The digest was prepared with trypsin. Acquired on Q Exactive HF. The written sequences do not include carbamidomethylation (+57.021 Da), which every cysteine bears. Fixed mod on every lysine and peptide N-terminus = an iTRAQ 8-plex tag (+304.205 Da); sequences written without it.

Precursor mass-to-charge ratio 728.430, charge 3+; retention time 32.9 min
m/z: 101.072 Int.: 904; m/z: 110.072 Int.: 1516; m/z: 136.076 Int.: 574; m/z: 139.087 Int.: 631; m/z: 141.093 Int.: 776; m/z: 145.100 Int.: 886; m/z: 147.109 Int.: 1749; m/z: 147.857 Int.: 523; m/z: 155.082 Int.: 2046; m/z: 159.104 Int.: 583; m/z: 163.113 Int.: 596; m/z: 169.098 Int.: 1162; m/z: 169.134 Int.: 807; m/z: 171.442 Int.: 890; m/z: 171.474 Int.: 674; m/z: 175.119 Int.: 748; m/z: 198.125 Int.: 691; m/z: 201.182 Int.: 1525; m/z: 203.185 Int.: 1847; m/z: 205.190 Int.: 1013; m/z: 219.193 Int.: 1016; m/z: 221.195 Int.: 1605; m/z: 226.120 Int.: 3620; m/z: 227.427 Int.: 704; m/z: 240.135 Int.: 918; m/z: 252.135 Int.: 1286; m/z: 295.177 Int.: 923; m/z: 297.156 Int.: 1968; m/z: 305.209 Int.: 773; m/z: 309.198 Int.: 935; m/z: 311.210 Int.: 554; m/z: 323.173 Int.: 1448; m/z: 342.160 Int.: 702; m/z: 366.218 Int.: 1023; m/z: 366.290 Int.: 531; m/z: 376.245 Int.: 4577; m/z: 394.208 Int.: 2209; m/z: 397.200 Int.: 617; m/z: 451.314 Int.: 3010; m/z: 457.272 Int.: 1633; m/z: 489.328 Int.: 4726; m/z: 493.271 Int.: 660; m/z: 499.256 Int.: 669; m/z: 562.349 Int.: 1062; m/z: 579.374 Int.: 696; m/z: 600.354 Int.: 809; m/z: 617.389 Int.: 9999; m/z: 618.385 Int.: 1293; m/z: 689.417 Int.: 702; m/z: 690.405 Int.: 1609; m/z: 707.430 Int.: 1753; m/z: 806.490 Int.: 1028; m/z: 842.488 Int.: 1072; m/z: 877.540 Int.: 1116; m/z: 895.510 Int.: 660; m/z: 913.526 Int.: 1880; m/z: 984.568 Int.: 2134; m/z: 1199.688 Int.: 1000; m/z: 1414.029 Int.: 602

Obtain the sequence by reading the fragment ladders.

The precursor ion at m/z 728.430 carries charge 3+, so its neutral mass is 2182.268 Da.

Starting from water plus a proton (19.018), the y series reads from the C-terminus:
y1 451.314: +432.296 = K(+304.21)
y2 579.374: +128.060 = Q
y3 707.430: +128.056 = Q
y4 806.490: +99.060 = V
y5 877.540: +71.050 = A
y? 1199.688: +322.148 = a gap that this step does not resolve
Difference between MH+ and the last y ion: 983.59 = a gap that this step does not resolve

In the b series, reading runs from the N-terminus and begins at a proton (1.007):
b1 376.245: +375.238 = A with the terminal +304.21
b2 489.328: +113.083 = L/I
b3 617.389: +128.061 = Q
b5 842.488: +225.099 = a gap that could be P + Q
b6 913.526: +71.038 = A
b7 984.568: +71.042 = A

These steps get as far as ALQ[225.099 Da]AA[322.148 Da]AVQQK, leaving the gaps open. Mass does not tell L from I, so L stands for either.

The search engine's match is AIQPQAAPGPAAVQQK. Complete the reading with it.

225.099: PQ, 225.111 by calculation
322.148: PGPA, 322.164 by calculation
The peptide's calculated mass is 2182.268 Da.

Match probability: 99%
Peaks accounted for:
* 155.082 = internal-PG
* 305.209 = tag ion
* 376.245 = b1
* 451.314 = y1
* 489.328 = b2
* 493.271 = internal-PGPAAV
* 562.349 = y2-NH3
* 579.374 = y2
* 600.354 = y9++
* 617.389 = b3
* 689.417 = y3-H2O
* 690.405 = y3-NH3
* 707.430 = y3
* 806.490 = y4
* 842.488 = b5
* 877.540 = y5
* 895.510 = b6-H2O
* 913.526 = b6
* 984.568 = b7
* 1199.688 = y9